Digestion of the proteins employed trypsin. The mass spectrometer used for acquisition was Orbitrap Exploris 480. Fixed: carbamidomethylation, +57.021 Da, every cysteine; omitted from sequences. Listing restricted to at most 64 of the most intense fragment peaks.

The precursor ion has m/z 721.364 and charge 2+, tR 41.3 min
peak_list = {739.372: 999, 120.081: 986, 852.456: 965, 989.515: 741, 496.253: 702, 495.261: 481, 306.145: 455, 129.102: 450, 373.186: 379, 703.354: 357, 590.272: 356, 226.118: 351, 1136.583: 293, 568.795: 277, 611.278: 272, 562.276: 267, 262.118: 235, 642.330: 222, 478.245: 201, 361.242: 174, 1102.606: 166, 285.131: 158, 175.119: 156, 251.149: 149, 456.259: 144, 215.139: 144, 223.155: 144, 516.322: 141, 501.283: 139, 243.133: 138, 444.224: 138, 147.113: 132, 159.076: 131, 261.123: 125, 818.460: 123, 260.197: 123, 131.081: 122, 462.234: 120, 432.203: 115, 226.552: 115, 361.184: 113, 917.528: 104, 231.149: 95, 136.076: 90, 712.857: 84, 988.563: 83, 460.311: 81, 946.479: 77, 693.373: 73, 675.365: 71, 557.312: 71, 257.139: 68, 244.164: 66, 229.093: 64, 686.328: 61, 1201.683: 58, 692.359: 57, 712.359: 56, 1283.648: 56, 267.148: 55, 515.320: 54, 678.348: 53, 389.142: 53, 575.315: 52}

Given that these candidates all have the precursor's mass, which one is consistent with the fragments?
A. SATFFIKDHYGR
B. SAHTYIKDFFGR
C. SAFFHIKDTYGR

(C)
Per candidate, the matched b and y ions number 4 for A, 4 for B and 16 for C.

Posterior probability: 99%
Assigned peaks:
120.081: imm(F)
131.081: a2
136.076: imm(Y)
159.076: b2
175.119: y1
223.155: internal HI-CO
251.149: internal HI
306.145: b3
361.184: y6-H2O++
432.203: internal FFH
478.245: y4-H2O
495.261: y8++
496.253: y4
562.276: a5
568.795: y9++
590.272: b5
611.278: y5
642.330: y10++
675.365: a6
703.354: b6
712.359: p-H2O++
712.857: p-NH3++
739.372: y6
852.456: y7
946.479: b8
989.515: y8
1136.583: y9
1283.648: y10